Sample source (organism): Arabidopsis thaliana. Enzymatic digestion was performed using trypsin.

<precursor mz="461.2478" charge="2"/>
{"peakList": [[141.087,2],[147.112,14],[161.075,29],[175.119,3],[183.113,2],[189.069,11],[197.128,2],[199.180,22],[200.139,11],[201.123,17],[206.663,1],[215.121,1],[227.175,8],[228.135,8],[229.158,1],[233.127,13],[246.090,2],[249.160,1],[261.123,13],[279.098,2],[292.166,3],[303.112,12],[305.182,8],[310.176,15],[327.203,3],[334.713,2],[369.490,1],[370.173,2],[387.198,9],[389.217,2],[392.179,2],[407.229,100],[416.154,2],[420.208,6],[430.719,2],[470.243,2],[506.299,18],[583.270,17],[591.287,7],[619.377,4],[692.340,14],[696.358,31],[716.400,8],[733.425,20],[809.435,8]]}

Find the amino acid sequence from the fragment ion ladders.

Taking the precursor at m/z 461.2478 with its charge of 2+, we get a neutral mass of 920.481 Da.

y ions, from the C-terminus, starting at water plus a proton (19.018):
y1 147.112: +128.094 = K
y2 310.176: +163.064 = Y
y3 407.229: +97.053 = P
y4 506.299: +99.070 = V
y5 619.377: +113.078 = L/I
y6 733.425: +114.048 = N
Gap between the last y ion and the whole peptide (MH+): 188.06 = a gap that may be G + M, or S + T (this step gives no order)

b ladder as read from the N-terminus, with a proton (1.007) as the base:
b2 189.069: +188.062 = a gap that may be G + M, or S + T (this step gives no order)
b3 303.112: +114.043 = N

The steps fix <188.062>NLVPYK, where a mass stands for residues that they leave open. I and L are not distinguished.

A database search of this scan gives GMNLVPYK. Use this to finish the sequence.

GM accounts for the 188.062 gap (calc. 188.062).
Whole peptide: calculated 920.479 Da, measured 920.481.

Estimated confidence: 99%
Identified fragments: 147.112 is y1, 161.075 is a2, 189.069 is b2, 197.128 is int. VP, 200.139 is int. NL-CO, 228.135 is int. NL, 233.127 is int. PY-CO, 246.090 is int. MN, 261.123 is int. PY, 292.166 is y2-H2O, 303.112 is b3, 310.176 is y2, 327.203 is int. NLV, 389.217 is y3-H2O, 407.229 is y3, 506.299 is y4, 619.377 is y5, 716.400 is y6-NH3, 733.425 is y6